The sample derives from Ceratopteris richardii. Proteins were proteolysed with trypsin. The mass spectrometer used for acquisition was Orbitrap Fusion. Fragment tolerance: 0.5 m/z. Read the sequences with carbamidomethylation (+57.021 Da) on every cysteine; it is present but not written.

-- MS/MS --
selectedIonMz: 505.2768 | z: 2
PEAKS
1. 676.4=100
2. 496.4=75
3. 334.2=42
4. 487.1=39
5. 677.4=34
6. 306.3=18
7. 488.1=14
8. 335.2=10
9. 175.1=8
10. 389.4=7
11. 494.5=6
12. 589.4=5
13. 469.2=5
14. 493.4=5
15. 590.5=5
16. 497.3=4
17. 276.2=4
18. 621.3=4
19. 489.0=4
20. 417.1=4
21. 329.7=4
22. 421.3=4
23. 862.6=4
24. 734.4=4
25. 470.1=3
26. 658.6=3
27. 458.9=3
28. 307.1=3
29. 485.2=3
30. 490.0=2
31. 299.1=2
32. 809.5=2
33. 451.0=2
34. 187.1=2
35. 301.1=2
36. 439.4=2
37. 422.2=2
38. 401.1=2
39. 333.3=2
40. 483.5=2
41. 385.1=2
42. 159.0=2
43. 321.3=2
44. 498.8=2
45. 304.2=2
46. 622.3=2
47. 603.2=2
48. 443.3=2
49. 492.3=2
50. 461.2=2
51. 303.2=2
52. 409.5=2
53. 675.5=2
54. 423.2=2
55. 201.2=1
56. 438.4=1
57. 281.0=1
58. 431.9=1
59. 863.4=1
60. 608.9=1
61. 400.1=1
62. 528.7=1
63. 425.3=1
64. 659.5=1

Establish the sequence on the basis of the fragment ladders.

Neutral precursor mass: 1008.539 Da, from m/z 505.2768 at charge 2+.

The y ladder begins at 19.018 (water plus a proton) and is read from the C-terminus:
y1 175.1: +156.1 = R
y2 276.2: +101.1 = T
y3 389.4: +113.2 = L/I
y5 589.4: +200.0 = tentatively A + E, or L/I + S, or T + V, order unknown
y6 676.4: +87.0 = S
y7 862.6: +186.2 = W
Whole peptide (MH+) minus the last y ion: 146.9 = F

b ladder, starting at 1.007 for a proton, read from the N-terminus:
b2 334.2: +333.2 = tentatively F + W, or M(+15.99) + W, order unknown
b3 421.3: +87.1 = S
b5 621.3: +200.0 = tentatively A + E, or L/I + S, or T + V, order unknown
b6 734.4: +113.1 = L/I
How far from the last b ion to MH+ minus water? 257.1 = tentatively A + W, or C(+57.02) + P, or E + K/Q, or R + T, order unknown

The steps fix FWS{200.0}LTR, where a mass stands for residues that they leave open. L is written for L/I.

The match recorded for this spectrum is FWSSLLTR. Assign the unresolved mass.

Gap 200.0 -> SL (200.116)
The peptide's calculated mass is 1008.539 Da.

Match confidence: 99%
Peak assignments: y1+ (175.1) | y2+ (276.2) | a2+ (306.3) | b2+ (334.2) | y3+ (389.4) | b3+ (421.3) | p-H2O++ (496.4) | y5+ (589.4) | b5+ (621.3) | b5+ 13C (622.3) | y6+ (676.4) | y6+ 13C (677.4) | b6+ (734.4) | y7+ (862.6)